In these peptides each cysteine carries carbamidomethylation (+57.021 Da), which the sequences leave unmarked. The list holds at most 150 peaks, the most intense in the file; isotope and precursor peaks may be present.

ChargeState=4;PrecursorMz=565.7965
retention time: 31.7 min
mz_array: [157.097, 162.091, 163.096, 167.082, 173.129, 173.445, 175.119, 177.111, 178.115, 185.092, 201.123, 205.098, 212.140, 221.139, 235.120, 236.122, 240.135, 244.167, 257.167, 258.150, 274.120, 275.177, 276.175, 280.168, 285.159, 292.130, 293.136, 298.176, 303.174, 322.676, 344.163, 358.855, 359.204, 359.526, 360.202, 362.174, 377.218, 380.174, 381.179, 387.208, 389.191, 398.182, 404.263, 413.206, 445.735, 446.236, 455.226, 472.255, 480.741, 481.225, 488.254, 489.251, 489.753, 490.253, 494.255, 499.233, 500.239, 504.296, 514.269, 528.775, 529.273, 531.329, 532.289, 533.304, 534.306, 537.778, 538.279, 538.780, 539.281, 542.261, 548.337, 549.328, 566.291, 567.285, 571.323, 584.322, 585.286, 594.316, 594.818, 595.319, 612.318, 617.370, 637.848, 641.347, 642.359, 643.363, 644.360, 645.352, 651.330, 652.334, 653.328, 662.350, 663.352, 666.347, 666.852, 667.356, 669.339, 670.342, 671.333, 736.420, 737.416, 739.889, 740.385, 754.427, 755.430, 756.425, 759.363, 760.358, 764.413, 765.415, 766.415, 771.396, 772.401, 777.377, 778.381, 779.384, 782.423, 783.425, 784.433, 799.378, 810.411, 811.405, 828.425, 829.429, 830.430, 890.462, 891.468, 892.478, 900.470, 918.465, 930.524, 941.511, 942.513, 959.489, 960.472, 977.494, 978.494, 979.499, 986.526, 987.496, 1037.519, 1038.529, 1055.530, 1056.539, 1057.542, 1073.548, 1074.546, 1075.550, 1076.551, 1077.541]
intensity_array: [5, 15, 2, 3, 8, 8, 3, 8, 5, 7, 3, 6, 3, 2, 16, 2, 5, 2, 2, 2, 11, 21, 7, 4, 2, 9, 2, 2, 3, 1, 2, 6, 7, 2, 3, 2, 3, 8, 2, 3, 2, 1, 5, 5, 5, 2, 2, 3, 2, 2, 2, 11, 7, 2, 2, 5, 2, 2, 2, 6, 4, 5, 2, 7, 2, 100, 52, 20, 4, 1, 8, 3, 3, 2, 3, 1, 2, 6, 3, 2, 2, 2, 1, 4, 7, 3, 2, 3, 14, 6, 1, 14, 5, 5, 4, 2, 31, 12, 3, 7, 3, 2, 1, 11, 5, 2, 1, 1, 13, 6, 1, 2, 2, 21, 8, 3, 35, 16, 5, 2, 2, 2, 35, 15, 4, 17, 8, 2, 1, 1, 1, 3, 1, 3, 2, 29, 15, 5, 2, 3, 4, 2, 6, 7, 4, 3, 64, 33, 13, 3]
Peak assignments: 175.119 = y1 +R, 404.263 = y3 +KT, 533.304 = y4 +E, 662.350 = y5 +E, 777.377 = y6 +D, 389.191 = y6++, 890.462 = y7 +L, 445.735 = y7++, 977.494 = y8 +S, 489.251 = y8++, 1074.546 = y9 +P, 537.778 = y9++, 358.855 = y9+++, 594.316 = y10++ +I, 666.347 = y12++ +GS, 739.889 = y13++ +F, 235.120 = b2 +HP, 398.182 = b3 +Y, 499.233 = b4 +T, 612.318 = b5 +L, 669.339 = b6 +G, 782.423 = b7 +L, 1073.548 = b10 +FGS, 258.150 = y4-H2O++, 322.676 = y5-H2O++, 759.363 = y6-H2O, 760.358 = y6-NH3, 959.489 = y8-H2O, 960.472 = y8-NH3, 480.741 = y8-NH3++, 1056.539 = y9-H2O, 528.775 = y9-H2O++, 380.174 = b3-H2O, 481.225 = b4-H2O, 651.330 = b6-H2O, 764.413 = b7-H2O, 1055.530 = b10-H2O, 584.322 = a5, 641.347 = a6, 754.427 = a7, 157.097 = PS-CO internal, 167.082 = PS-H2O internal, 173.129 = SI-CO internal, 185.092 = PS internal, 201.123 = SI internal, 205.098 = FG internal, 274.120 = FGS-H2O internal, 280.168 = SIP-H2O internal, 292.130 = FGS internal, 298.176 = SIP internal, 344.163 = PYT-H2O internal, 362.174 = PYT internal, 413.206 = PSLD internal, 236.122 = b2 isotope, 293.136 = FGS internal isotope, 381.179 = b3-H2O isotope, 446.236 = y7++ isotope, 489.753 = y8++ isotope, 490.253 = y8++ 2nd isotope, 500.239 = b4 isotope, 529.273 = y9-H2O++ isotope, 534.306 = y4 isotope, 538.279 = y9++ isotope, 538.780 = y9++ 2nd isotope, 539.281 = y9++ 3rd isotope, 594.818 = y10++ isotope, 595.319 = y10++ 2nd isotope, 652.334 = b6-H2O isotope, 663.352 = y5 isotope, 666.852 = y12++ isotope, 667.356 = y12++ 2nd isotope, 670.342 = b6 isotope, 740.385 = y13++ isotope, 755.430 = a7 isotope, 765.415 = b7-H2O isotope, 766.415 = b7-H2O 2nd isotope, 778.381 = y6 isotope, 779.384 = y6 2nd isotope, 783.425 = b7 isotope, 784.433 = b7 2nd isotope, 891.468 = y7 isotope, 892.478 = y7 2nd isotope, 978.494 = y8 isotope, 979.499 = y8 2nd isotope, 1057.542 = y9-H2O isotope, 1075.550 = y9 isotope, 1076.551 = y9 2nd isotope
Best candidate: HPYTLGLFGSIPSLDEEKTR [confident, 99%]
Modifications: none | Elemental formula: C102H158N26O32 | Calculated monoisotopic mass: 2259.1535 Da | Bonds covered: 16 of 19 | From protein: ABC transporter, ATP-binding protein (oppD2, D5RBV0) | Organism: Fusobacterium nucleatum | Residues the ladder does not order: H1-P2, G9-S10, K18-T19

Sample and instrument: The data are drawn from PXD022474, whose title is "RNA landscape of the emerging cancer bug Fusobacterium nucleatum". Organism of origin: Fusobacterium nucleatum subsp. nucleatum ATCC 23726. Digestion of the proteins employed trypsin. The measurements used Orbitrap Fusion as the mass spectrometer and HCD for fragmentation.